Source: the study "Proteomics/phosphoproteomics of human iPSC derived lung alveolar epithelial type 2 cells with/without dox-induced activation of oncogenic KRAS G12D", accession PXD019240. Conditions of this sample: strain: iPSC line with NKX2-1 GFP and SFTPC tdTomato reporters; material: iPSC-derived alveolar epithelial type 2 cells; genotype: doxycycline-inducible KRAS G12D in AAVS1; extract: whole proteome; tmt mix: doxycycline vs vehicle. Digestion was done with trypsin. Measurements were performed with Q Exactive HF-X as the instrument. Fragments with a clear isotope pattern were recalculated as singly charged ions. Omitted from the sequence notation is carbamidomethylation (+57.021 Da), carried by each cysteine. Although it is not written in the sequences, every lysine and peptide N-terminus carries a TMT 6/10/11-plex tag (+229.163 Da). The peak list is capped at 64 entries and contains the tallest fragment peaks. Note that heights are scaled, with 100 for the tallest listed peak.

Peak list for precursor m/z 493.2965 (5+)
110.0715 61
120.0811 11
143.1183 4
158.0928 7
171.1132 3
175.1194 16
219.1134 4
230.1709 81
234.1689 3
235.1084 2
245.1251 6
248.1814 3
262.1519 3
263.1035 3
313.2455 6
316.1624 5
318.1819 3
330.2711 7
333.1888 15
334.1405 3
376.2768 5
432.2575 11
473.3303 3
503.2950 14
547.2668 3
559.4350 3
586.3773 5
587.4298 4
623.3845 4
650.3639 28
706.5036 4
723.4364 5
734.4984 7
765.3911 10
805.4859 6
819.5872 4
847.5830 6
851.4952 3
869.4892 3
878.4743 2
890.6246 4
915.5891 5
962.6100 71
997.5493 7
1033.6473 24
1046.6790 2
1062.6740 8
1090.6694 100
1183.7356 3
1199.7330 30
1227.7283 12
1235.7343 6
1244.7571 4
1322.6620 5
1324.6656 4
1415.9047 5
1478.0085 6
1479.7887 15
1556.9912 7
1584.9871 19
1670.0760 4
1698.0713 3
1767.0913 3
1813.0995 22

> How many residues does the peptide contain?
16 amino acid residues.

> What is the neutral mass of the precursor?
2461.446 Da [(m/z − 1.00728) × 5].

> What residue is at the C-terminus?
Arginine, symbol R.

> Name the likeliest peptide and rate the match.
KFLDAGHKLN(+0.98)FAVASR - 0.99

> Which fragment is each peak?
mz,ion
1090.6694,b_6
230.1709,cleaved tag
962.6100,b_4
110.0715,imm. H
1199.7330,a_7
650.3639,y_6
1033.6473,b_5
1813.0995,b_10
1584.9871,b_8
175.1194,y_1
333.1888,y_3
503.2950,y_5
1227.7283,b_7
432.2575,y_4
120.0811,imm. F
765.3911,y_7
1062.6740,a_6
1556.9912,a_8
734.4984,b_2
158.0928,y_1-17
847.5830,b_3
245.1251,y_2-17
1235.7343,y_9
316.1624,y_3-17
586.3773,int(KLN(+0.98))
723.4364,int(HKLN(+0.98))
587.4298,b_1
819.5872,a_3
706.5036,a_2
623.3845,int(AGHK)
219.1134,int(FA)
1670.0760,a_9
143.1183,int(AV-28)
262.1519,y_2
559.4350,a_1
1698.0713,b_9
318.1819,int(FAV)
334.1405,int(N(+0.98)FA)
171.1132,int(AV)
263.1035,int(N(+0.98)F)
878.4743,y_8
235.1084,int(N(+0.98)F-28)